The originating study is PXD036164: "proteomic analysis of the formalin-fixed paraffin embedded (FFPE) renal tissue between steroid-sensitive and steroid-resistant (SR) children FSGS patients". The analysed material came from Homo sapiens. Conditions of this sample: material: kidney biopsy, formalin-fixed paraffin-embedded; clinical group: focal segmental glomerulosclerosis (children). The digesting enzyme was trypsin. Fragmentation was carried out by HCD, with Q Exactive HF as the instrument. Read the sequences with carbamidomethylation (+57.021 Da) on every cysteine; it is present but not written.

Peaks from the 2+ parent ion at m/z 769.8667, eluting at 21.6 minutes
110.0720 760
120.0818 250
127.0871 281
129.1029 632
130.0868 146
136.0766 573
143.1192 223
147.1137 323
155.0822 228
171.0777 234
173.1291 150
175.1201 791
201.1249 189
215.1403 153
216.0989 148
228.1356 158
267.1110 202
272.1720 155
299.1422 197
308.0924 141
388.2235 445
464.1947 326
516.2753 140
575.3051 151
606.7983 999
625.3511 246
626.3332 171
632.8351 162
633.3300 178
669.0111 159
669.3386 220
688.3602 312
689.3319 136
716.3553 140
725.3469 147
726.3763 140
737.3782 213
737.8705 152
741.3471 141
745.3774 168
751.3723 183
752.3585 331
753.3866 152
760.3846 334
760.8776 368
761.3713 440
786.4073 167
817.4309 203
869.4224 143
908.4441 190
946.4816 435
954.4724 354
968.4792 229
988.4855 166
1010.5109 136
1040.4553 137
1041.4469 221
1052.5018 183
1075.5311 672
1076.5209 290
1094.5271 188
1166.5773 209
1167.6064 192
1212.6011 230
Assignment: YYHEEELESALR
Confidence: confident, 99%
Mods: none; Molecular formula: C68H99N17O24; Matched intensity: 32%; Cleavages seen: 6 of 11; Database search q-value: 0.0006; Protein's organism: Homo sapiens; Neutral mass: 1537.719 Da; Order not shown by the fragments: E6-L7, E8-L11
Assigned peaks: 606.7983 (y10++); 175.1201 (y1); 110.0720 (H immonium); 1075.5311 (y9); 136.0766 (Y immonium); 946.4816 (y8); 464.1947 (b3); 1212.6011 (y10); 817.4309 (y7); 299.1422 (a2); 575.3051 (y5)